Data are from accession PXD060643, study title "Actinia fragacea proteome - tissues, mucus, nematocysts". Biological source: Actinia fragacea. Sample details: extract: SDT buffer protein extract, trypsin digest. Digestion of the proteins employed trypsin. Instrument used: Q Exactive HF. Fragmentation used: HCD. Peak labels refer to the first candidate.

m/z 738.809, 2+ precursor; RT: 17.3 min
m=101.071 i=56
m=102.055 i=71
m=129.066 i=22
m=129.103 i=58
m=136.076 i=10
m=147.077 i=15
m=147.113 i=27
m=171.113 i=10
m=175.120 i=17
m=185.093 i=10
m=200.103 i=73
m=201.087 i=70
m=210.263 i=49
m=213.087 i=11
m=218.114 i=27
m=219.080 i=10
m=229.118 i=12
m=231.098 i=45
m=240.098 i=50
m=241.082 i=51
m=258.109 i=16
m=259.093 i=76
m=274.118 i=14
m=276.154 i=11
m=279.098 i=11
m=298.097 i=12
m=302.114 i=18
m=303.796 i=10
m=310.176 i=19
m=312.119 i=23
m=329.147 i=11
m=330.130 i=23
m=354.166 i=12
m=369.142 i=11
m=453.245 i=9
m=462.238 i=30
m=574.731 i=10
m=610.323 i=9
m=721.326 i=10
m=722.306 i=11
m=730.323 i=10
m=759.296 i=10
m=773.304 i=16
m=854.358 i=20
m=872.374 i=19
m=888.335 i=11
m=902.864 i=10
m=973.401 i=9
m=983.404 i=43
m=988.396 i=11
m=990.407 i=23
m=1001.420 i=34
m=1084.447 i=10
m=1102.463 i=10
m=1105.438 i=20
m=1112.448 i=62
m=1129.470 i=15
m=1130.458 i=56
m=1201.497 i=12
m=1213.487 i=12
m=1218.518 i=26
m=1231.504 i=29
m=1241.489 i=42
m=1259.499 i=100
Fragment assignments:
m/z 101.071: immonium Q
m/z 102.055: a1
m/z 200.103: y2-H2O
m/z 201.087: y2-NH3
m/z 218.114: y2
m/z 229.118: int LD
m/z 231.098: a2
m/z 240.098: int EQ-H2O
m/z 241.082: b2-H2O
m/z 258.109: int EQ
m/z 259.093: b2
m/z 329.147: y3-H2O
m/z 330.130: y3-NH3
m/z 354.166: b3-H2O
m/z 854.358: b7-H2O
m/z 872.374: b7
m/z 983.404: b8-H2O
m/z 990.407: y8
m/z 1001.420: b8
m/z 1102.463: a9
m/z 1105.438: y9
m/z 1112.448: b9-H2O
m/z 1130.458: b9
m/z 1201.497: y10-NH3
m/z 1218.518: y10
m/z 1231.504: a10
m/z 1241.489: b10-H2O
m/z 1259.499: b10
Leading candidate: EELDNRDEEEQA
Est. probability: 99%
Modifications: none; Elemental formula: C57H89N17O29; Calculated monoisotopic mass: 1475.6012 Da; Share of listed intensity explained: 66%; Backbone bonds with an ion: 7 of 11; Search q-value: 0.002; Protein: Rootletin-like isoform X1 (LOC116290534, A0A6P8HCS5); Termini: one end was not made by the enzyme; Order taken from the database: N5-D7, Q11-A12